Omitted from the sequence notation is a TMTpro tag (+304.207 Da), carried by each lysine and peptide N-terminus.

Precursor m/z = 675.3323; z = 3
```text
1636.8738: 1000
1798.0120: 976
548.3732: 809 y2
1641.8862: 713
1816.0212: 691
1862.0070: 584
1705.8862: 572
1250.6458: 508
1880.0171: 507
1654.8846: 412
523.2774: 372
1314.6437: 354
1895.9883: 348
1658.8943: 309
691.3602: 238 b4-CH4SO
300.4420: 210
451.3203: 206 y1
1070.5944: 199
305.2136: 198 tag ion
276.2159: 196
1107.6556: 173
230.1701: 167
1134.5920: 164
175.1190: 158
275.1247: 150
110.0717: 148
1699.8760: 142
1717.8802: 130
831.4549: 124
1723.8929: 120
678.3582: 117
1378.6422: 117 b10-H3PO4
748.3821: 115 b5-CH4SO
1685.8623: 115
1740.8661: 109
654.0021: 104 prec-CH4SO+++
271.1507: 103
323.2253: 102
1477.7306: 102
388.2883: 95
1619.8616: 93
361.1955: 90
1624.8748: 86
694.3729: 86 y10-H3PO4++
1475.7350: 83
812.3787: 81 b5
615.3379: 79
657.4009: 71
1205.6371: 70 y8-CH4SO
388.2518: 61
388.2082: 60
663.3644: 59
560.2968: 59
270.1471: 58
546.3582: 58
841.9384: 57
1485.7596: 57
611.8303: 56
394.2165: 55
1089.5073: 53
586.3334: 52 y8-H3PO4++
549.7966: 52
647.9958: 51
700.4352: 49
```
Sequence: M(+15.99)SSEGPPRM(+15.99)S(+79.97)PK 0.90
Theoretical neutral mass: 2022.9765 Da
Intensity explained: 15%
Cleavages seen: 3 of 11
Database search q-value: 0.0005
From protein: Ataxin-2 (ATXN2, Q99700)
Measured neutral mass: 2022.975 Da
Order not shown by the fragments: M1-G5, P6-S10

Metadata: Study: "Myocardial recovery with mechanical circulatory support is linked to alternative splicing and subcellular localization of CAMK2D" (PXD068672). The specimen is from Homo sapiens. SP3 digestion with Lys-C/trypsin, serial TiO2 then Fe-NTA phosphopeptide enrichment, TMTpro labelling, high-pH reversed-phase fractionation into 12 fractions, nanoLC C18 on Q Exactive HF-X, MS2 by HCD. Experimental condition: material: left ventricular myocardium. Digestion of the proteins employed trypsin. The instrument used was Q Exactive HF-X. Fragment peaks have been charge-reduced to 1+ wherever their charge could be determined.